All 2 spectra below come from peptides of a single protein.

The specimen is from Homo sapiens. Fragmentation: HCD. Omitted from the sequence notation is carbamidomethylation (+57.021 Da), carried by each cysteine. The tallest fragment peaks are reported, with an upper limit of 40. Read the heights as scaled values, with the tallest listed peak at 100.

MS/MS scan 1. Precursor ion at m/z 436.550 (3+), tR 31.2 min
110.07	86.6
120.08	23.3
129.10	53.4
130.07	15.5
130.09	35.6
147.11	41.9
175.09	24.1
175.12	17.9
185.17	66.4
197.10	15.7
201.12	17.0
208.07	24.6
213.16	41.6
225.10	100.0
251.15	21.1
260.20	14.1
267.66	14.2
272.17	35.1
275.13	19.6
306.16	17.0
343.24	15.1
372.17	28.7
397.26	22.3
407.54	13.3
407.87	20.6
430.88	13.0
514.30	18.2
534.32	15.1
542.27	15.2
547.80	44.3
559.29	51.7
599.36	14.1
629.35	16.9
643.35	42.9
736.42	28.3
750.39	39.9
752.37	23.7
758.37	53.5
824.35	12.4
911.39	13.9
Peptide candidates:
- SHFWSEHHLK	high
Assigned peaks: 110.07 [Imm-H]; 120.08 [Imm-F]; 129.10 [y1-18]; 130.09 [y1-17]; 147.11 [y1]; 197.10 [a2]; 225.10 [b2]; 260.20 [y2]; 267.66 [y4(2+)]; 372.17 [b3]; 397.26 [y3]; 407.54 [y9(3+)]; 534.32 [y4]; 542.27 [y8(2+)]; 750.39 [y6]; 911.39 [b7]

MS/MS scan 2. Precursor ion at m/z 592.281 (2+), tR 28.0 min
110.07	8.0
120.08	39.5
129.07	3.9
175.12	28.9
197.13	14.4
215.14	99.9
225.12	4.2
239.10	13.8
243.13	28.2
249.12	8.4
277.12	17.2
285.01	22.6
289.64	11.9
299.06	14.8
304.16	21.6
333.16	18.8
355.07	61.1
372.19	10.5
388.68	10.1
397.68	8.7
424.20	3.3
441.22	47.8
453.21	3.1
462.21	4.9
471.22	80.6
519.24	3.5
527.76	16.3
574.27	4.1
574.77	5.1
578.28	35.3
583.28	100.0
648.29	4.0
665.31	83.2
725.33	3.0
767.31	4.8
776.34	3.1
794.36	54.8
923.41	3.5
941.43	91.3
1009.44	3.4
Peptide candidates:
- EIFESHHER	high
Assigned peaks: 110.07 [Imm-H]; 120.08 [Imm-F]; 175.12 [y1]; 215.14 [a2]; 225.12 [b2-18]; 243.13 [b2]; 249.12 [FE-28 internal]; 277.12 [FE internal]; 289.64 [y4(2+)]; 304.16 [y2]; 333.16 [y5(2+)]; 372.19 [b3-18]; 388.68 [y6-18(2+)]; 397.68 [y6(2+)]; 424.20 [y3-17]; 441.22 [y3]; 462.21 [y7-18(2+)]; 471.22 [y7(2+)]; 519.24 [b4]; 527.76 [y8(2+)]; 578.28 [y4]; 583.28 [p-18(2+)]; 648.29 [y5-17]; 665.31 [y5]; 725.33 [b6-18]; 776.34 [y6-18]; 794.36 [y6]; 923.41 [y7-18]; 941.43 [y7]; 1009.44 [b8]

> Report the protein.
Probable guanine nucleotide exchange factor MCF2L2 (MCF2L2, Q86YR7).

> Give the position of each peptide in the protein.
SHFWSEHHLK (306-315), EIFESHHER (595-603).

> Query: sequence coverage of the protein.
They cover 2% of the protein, 19 of its 1114 residues.